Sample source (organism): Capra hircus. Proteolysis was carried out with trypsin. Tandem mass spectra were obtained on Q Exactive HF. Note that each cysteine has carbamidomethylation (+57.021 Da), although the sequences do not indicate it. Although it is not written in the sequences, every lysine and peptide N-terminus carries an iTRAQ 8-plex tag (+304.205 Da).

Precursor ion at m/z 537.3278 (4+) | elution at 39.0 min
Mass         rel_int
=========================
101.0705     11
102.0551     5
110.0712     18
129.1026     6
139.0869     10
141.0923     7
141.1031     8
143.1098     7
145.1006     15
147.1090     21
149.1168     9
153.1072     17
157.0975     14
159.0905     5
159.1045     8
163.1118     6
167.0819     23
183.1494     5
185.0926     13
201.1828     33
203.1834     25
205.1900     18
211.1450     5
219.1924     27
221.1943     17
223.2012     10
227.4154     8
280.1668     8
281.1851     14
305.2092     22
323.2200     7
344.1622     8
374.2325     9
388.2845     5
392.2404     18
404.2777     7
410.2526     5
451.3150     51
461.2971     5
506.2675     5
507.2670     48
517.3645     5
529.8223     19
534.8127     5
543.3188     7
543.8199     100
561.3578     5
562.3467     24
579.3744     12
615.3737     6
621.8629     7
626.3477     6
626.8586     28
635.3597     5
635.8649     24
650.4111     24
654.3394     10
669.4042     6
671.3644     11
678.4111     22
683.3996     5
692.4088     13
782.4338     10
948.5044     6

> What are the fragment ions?
y(1) +K: 451.3150
y(2) +Q: 579.3744
y(3) +A: 650.4111
b(1) +S: 392.2404
b(2) +N(deam): 507.2670
b(3) +F: 654.3394
b(4)^2+ +K: 543.8199
b(6)^2+ +PS: 635.8649
b(7)^2+ +L: 692.4088
y(2)-NH3: 562.3467
b(4)-H2O^2+: 534.8127
b(6)-H2O^2+: 626.8586
b(7)-H2O^2+: 683.3996
a(3): 626.3477
immonium Q: 101.0705
tag ion: 305.2092

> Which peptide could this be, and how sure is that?
SN(deam)FKPSLLAQK - confident